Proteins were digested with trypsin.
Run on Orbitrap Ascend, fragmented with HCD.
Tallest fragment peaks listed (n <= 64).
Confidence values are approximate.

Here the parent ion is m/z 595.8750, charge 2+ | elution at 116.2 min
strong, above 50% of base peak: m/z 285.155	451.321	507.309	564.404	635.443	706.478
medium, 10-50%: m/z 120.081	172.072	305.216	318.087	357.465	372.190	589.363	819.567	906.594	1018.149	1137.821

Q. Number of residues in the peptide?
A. It contains 9 residues.

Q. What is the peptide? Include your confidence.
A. {"NGLSLAALK(tmtpro)": 0.99}

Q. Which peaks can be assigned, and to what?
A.
mz,ion
451.321,y_1
564.404,y_2
635.443,y_3
706.478,y_4
819.567,y_5
906.594,y_6
172.072,b_2
285.155,b_3
372.190,b_4
305.216,intact tag

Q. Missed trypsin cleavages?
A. Missed cleavages: none.

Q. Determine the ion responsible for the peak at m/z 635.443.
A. m/z 635.443: y_3, the last 3 residues (ALK), charge 1+.